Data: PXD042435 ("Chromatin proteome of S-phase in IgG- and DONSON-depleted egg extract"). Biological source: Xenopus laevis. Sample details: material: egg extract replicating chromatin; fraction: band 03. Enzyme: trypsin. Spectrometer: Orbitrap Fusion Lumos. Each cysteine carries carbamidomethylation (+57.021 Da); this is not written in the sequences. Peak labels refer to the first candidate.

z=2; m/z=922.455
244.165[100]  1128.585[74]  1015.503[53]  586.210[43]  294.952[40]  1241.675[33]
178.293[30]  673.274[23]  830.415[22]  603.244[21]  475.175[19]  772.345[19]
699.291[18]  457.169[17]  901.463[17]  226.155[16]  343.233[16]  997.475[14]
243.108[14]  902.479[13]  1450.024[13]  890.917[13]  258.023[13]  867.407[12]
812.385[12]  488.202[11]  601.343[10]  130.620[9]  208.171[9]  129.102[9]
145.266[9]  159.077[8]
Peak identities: 244.165 (y2), 343.233 (y3), 830.415 (y7), 901.463 (y8), 1015.503 (y9), 1128.585 (y10), 1241.675 (y11), 159.077 (b2), 475.175 (b5), 603.244 (b6), 129.102 (y1-18), 226.155 (y2-18), 457.169 (b5-18), 586.210 (b6-17), 699.291 (b7-17), 812.385 (b8-17), 997.475 (b10-17), 243.108 (internal NQ)
Putative IDs:
1) TGSDNQIINATEEQVPK, probability 0.99
Molecular formula: C76H126N22O31
Calculated monoisotopic mass: 1842.8959 Da
Bond coverage: 9 of 16
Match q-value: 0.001
Observed mass: 1842.895 Da